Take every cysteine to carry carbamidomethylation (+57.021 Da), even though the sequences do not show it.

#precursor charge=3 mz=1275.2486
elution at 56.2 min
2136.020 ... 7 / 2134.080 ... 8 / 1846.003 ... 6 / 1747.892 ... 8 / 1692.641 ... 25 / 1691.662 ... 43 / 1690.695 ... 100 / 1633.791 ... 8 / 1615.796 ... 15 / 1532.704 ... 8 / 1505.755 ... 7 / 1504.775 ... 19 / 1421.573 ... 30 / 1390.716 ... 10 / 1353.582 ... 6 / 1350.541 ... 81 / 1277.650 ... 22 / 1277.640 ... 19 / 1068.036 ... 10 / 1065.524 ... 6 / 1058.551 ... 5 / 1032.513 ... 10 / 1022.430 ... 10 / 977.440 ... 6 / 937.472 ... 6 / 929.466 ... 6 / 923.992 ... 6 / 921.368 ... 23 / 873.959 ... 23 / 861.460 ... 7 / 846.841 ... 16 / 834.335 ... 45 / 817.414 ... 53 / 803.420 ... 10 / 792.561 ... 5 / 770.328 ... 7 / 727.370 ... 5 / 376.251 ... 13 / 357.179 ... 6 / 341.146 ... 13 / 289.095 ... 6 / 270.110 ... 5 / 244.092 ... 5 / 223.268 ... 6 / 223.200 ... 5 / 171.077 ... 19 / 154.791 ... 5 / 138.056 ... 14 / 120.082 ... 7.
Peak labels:
834.34,y8
921.37,y9
1022.43,y10
1350.54,y13
1421.57,y14
1690.70,y17
861.46,b8
1277.65,b12
1390.72,b13
1504.78,b14
817.41,b15²⁺
873.96,b16²⁺
1846.00,b17
2134.08,b20
1615.80,b15-H2O
1277.64,b25-NH3²⁺
244.09,int(NE)
270.11,int(PGD)
289.10,int(CGA)
341.15,int(APGD)
357.18,int(INE)
Ranking:
1. LSAHTHTLSLTDINELVCGAPGDAPCATSPCGGAGCR (probable, 90%)
Modifications: only the fixed ones
Monoisotopic mass: 3822.7182 Da
Explained intensity: 64%
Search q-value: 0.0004
Source protein: Laminin subunit beta-2 (LAMB2, P55268)
Position in protein: 1393-1429
Neutral mass: 3822.724 Da
Order not fixed by the main ion series: L1-L8, S9-D12, C18-A20, P21-D23, P25-A27, P30-R37

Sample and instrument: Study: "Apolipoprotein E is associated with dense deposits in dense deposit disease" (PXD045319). Source organism: Homo sapiens. For digestion, trypsin was used.